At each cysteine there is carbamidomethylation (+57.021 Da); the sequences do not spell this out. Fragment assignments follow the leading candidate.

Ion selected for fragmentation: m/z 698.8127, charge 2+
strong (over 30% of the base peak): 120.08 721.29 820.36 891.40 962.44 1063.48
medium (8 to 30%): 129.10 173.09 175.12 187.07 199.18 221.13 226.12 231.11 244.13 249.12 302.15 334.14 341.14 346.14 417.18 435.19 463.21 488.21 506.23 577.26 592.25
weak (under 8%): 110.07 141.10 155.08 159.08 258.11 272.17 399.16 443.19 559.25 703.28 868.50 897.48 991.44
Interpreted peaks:
175.12,y1 +R
463.21,y3 +CQ
592.25,y4 +E
721.29,y5 +E
820.36,y6 +V
891.40,y7 +A
962.44,y8 +A
1063.48,y9 +T
187.07,b2 +AD
334.14,b3 +F
435.19,b4 +T
506.23,b5 +A
577.26,b6 +A
703.28,y5-H2O
417.18,b4-H2O
488.21,b5-H2O
559.25,b6-H2O
159.08,a2
155.08,int TA-H2O
173.09,int TA
221.13,int FT-CO
226.12,int TAA-H2O
231.11,int FT-H2O
244.13,int TAA
249.12,int FT
120.08,imm(F)
Assignment: ADFTAAVEECQR
Certainty: 0.99
PTMs: only the fixed ones | Formula: C57H89N17O22S | Mass error: +1.4 ppm | Intensity explained: 86% | Backbone bonds with an ion: 9 of 11 | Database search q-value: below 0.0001 | Organism: Frankia alni | Observed mass: 1395.611 Da | Stretches of unproven order: A1-D2, C10-Q11

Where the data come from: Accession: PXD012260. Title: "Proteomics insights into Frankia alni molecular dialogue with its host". The sample was prepared from Frankia alni ACN14a. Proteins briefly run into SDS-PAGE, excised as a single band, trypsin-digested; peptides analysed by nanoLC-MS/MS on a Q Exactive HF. The proteins were cleaved with trypsin.